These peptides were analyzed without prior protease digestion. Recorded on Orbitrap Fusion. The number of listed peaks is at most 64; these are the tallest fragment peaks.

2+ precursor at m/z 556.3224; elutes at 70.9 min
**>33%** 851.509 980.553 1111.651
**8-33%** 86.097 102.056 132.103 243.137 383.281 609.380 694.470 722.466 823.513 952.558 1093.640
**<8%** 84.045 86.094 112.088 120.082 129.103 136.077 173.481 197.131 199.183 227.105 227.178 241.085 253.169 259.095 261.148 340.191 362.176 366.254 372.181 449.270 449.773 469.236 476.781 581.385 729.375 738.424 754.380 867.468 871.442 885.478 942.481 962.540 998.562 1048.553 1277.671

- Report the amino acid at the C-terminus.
  Leucine or isoleucine, written L/I.

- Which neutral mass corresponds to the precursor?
  Taking the proton mass 1.00728 off the m/z and then multiplying by 2 gives 1110.630 Da.

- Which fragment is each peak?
  E-H2O immonium (84.05), L/I immonium (86.10), E immonium (102.06), R-NH3 immonium (112.09), y1+ (132.10), a2+ (199.18), internal PE (227.11), b2+ (227.18), internal EE-H2O (241.09), y2-H2O+ (243.14), internal EE (259.10), y2+ (261.15), internal PEL (340.19), b3-NH3+ (366.25), y3-H2O+ (372.18), b3+ (383.28), internal PELE (469.24), a5+ (581.39), b5+ (609.38), a6+ (694.47), b6+ (722.47), y6+ (729.38), a7+ (823.51), b7+ (851.51), y7-H2O+ (867.47), y7+ (885.48), a8+ (952.56), b8-H2O+ (962.54), b8+ (980.55), y8+ (998.56), precursor+ (1111.65)

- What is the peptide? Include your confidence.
  LLRPELEEL (firm)

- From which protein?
  NADH-cytochrome b5 reductase 3 (CYB5R3, P00387), residues 217 to 225.